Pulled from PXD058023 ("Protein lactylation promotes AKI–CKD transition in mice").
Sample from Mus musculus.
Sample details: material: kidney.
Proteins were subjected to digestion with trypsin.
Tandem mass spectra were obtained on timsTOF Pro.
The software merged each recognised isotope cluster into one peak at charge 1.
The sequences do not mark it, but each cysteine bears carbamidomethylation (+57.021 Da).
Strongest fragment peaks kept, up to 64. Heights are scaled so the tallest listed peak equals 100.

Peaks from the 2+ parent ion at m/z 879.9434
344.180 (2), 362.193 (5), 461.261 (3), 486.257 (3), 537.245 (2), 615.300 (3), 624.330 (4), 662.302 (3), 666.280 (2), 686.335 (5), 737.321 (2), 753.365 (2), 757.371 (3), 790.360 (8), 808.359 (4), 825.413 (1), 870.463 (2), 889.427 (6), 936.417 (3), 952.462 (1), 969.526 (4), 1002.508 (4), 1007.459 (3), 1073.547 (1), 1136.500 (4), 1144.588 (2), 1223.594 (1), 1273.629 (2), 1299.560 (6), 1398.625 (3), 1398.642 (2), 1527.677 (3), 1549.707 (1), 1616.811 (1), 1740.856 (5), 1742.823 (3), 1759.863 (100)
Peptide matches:
#1 AAEK(+86.04)EAALVQQEEEK [highly likely, 90%]
Formula: C74H123N19O30; Theoretical neutral mass: 1757.8683 Da; Matched intensity: 23%; Bond coverage: 8 of 14; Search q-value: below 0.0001; Protein: Spliceosome associated factor 3, U4/U6 recycling protein (Sart3, Q9JLI8); Protein positions: 584-598; Organism: Mus musculus
Marked peaks:
- b4, 486.257
- b5, 615.300
- y5, 662.302
- b6, 686.335
- b7, 757.371
- y6, 790.360
- b8, 870.463
- y7, 889.427
- b9, 969.526
- y8, 1002.508
- y9, 1073.547
- y10, 1144.588
- y11, 1273.629
- y13, 1616.811